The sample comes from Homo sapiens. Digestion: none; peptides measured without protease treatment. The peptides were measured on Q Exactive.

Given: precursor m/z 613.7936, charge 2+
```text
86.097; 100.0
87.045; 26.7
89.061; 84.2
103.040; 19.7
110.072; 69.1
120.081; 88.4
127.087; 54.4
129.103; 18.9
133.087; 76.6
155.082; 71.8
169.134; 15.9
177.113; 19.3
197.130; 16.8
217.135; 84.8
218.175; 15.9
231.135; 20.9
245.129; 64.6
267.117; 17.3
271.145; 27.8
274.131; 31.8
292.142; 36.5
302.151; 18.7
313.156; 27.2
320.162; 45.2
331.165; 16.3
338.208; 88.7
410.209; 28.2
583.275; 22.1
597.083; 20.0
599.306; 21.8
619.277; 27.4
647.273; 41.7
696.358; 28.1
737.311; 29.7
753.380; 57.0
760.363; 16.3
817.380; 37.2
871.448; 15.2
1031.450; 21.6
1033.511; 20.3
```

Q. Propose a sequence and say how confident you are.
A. GPHM(+15.99)AHLGPFF - very strong

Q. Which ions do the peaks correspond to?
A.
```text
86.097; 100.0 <Imm-L/I>
87.045; 26.7 <unknown>
89.061; 84.2 <unknown>
103.040; 19.7 <unknown>
110.072; 69.1 <Imm-H>
120.081; 88.4 <Imm-F>
127.087; 54.4 <a2+>
129.103; 18.9 <unknown>
133.087; 76.6 <unknown>
155.082; 71.8 <b2+>
169.134; 15.9 <unknown>
177.113; 19.3 <unknown>
197.130; 16.8 <unknown>
217.135; 84.8 <unknown>
218.175; 15.9 <unknown>
231.135; 20.9 <unknown>
245.129; 64.6 <unknown>
267.117; 17.3 <unknown>
271.145; 27.8 <unknown>
274.131; 31.8 <b3-H2O+>
292.142; 36.5 <b3+>
302.151; 18.7 <int(GPF)>
313.156; 27.2 <y2+>
320.162; 45.2 <unknown>
331.165; 16.3 <unknown>
338.208; 88.7 <unknown>
410.209; 28.2 <y3+>
583.275; 22.1 <b6-CH4SO+>
597.083; 20.0 <unknown>
599.306; 21.8 <unknown>
619.277; 27.4 <a6+>
647.273; 41.7 <b6+>
696.358; 28.1 <b7-CH4SO+>
737.311; 29.7 <unknown>
753.380; 57.0 <b8-CH4SO+>
760.363; 16.3 <b7+>
817.380; 37.2 <b8+>
871.448; 15.2 <y8-CH4SO+>
1031.450; 21.6 <unknown>
1033.511; 20.3 <unknown>
```

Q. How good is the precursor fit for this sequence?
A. m/z calculated: 613.7924. Resulting error: +2.0 ppm.

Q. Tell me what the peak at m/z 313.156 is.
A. mz=313.156; ion=y2+; description=the last 2 residues (FF), charge 1+

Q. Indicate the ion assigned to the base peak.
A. The peak at m/z 86.097 is assigned to Imm-L/I, which represents the immonium ion of leucine or isoleucine.